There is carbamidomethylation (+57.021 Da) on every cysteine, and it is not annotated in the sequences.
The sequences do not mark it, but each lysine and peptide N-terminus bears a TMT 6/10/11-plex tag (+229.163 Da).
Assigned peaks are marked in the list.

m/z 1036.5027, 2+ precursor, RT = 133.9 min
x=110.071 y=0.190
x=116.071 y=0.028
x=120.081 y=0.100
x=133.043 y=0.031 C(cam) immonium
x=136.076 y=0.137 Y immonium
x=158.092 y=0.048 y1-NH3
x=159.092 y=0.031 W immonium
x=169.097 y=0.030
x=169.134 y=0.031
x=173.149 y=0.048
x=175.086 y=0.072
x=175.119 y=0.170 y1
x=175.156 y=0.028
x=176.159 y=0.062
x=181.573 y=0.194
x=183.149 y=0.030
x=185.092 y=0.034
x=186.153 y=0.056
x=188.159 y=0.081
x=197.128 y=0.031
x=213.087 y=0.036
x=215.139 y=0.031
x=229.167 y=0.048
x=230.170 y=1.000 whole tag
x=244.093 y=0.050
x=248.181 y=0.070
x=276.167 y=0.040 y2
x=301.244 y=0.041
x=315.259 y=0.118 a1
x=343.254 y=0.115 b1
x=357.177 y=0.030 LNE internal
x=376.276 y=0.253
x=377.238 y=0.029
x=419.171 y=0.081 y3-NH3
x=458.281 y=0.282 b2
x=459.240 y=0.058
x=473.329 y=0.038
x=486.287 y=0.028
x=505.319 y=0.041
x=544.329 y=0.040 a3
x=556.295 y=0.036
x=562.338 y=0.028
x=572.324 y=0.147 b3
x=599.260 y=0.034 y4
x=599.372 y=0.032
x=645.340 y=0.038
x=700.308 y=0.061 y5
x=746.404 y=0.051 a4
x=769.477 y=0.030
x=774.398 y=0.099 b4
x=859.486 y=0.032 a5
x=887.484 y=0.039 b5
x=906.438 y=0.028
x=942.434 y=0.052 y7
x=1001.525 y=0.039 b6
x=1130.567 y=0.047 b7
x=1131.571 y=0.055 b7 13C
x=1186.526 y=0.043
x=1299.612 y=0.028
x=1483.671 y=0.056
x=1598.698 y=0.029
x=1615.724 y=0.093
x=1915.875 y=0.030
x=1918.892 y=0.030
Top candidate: LDNW(ox)LNELETYCTR
Conf.: 0.90
PTMs: oxidation on W4 | Calculated monoisotopic mass: 2070.9883 Da | Intensity explained: 55% | Taxon: Mus musculus | Order taken from the database: L8-E9, Y11-C12

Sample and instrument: The analysed material came from Mus musculus. Hippocampus lysis, trypsin digestion, TMT 10-plex labelling, pooling, C18 cleanup, sequential TiO2/Fe-NTA phosphoenrichment (flow-through for total proteome), high-pH reversed-phase fractionation; DDA on Orbitrap Eclipse with HCD MS2 or SPS MS3. Protein digestion was performed with trypsin. How were the spectra acquired? On Orbitrap Eclipse, using HCD.